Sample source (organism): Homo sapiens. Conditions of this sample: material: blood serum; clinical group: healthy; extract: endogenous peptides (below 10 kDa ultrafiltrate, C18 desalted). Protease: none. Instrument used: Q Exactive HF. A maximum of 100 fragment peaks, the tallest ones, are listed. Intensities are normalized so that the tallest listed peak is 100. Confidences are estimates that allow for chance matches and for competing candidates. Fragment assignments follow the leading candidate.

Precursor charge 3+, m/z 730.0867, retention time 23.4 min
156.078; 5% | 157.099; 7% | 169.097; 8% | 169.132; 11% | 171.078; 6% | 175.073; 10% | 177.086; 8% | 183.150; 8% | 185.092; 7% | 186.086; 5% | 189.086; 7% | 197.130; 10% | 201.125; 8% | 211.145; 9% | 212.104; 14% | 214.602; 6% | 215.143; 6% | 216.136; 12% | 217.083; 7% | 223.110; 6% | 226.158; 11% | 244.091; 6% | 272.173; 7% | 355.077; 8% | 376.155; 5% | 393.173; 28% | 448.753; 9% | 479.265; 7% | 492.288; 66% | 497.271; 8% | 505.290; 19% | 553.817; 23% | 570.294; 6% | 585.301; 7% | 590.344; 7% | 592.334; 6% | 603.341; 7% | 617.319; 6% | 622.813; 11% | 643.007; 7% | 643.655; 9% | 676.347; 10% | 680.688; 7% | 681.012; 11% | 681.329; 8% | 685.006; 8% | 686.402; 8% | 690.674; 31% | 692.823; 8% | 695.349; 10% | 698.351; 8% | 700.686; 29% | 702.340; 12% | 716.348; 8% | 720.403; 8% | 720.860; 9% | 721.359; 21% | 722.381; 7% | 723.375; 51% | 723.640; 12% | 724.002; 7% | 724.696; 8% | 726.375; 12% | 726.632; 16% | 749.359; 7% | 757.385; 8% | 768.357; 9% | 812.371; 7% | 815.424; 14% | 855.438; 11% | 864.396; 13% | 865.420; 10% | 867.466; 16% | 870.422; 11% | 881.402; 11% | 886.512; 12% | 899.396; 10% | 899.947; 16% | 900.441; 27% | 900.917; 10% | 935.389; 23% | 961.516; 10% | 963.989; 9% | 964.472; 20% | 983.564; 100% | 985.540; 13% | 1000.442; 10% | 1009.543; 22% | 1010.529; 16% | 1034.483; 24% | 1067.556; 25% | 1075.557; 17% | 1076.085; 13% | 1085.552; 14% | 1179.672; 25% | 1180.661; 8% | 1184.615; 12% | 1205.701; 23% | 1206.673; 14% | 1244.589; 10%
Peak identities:
- 886.512: y8
- 983.564: y9 +P
- 492.288: y9^2
- 1179.672: y11 +PV
- 590.344: y11^2
- 867.466: y17^2
- 226.158: b2 +KP
- 448.753: b9^2
- 505.290: b10^2 +L
- 553.817: b11^2 +P
- 1205.701: b12 +V
- 603.341: b12^2
Best candidate: KPTKPAASDLPVPAEGVRNIK
Probability: 90%
Molecular formula: C97H166N28O29; Monoisotopic mass: 2187.2376 Da; Error: +0.3 ppm; Share of listed intensity explained: 24%; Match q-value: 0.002; From protein: Caldesmon (CALD1, Q05682); Location: 693-713; Protein's organism: Homo sapiens